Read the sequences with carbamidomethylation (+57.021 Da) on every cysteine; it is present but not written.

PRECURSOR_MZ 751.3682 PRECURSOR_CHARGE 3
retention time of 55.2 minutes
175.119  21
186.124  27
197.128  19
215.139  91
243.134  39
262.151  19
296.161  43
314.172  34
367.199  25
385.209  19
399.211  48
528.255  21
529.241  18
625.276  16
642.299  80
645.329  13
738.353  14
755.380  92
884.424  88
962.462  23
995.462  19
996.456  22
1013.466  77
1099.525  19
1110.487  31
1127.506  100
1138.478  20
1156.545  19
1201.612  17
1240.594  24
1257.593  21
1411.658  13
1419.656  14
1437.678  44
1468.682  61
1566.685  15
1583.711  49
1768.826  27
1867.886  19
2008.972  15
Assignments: 175.119 (y1 +R), 262.151 (y2 +S), 399.211 (y3 +H), 528.255 (y4 +E), 642.299 (y5 +N), 755.380 (y6 +L), 884.424 (y7 +E), 1013.466 (y8 +E), 1127.506 (y9 +N), 1240.594 (y10 +L), 1411.658 (y12 +GN), 1468.682 (y13 +G), 1583.711 (y14 +N(+0.98)), 1768.826 (y16 +GK), 1867.886 (y17 +V), 243.134 (b2 +EL), 314.172 (b3 +A), 385.209 (b4 +A), 625.276 (y5-NH3), 738.353 (y6-NH3), 1110.487 (y9-NH3), 1566.685 (y14-NH3), 296.161 (b3-H2O), 367.199 (b4-H2O), 215.139 (a2), 186.124 (int(GK))
Match: ELAAVGKN(+0.98)GGNLNEELNEHSR
Posterior probability: 0.95
PTMs: deamidation on N8
Theoretical neutral mass: 2251.0829 Da
Precursor mass error: -0.1 ppm
Matched intensity: 79%
Cleavages seen: 17 of 20
From protein: Uncharacterized protein (g.37650, A0A1B6GP07)
Residues: 208-228
Stretches of unproven order: E1-L2, G6-K7, G10-N11

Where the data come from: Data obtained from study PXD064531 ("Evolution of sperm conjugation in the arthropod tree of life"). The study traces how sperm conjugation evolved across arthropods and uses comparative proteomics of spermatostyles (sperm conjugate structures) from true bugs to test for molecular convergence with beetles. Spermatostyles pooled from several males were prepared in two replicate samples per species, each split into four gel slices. Experimental condition: organism: Cuerna striata; material: spermatostyles (pooled from several males); extract: SDS-PAGE gel slice, in-gel tryptic digest; fraction: gel slice 2. The digest was prepared with trypsin. The mass spectrometer was Orbitrap Fusion Lumos.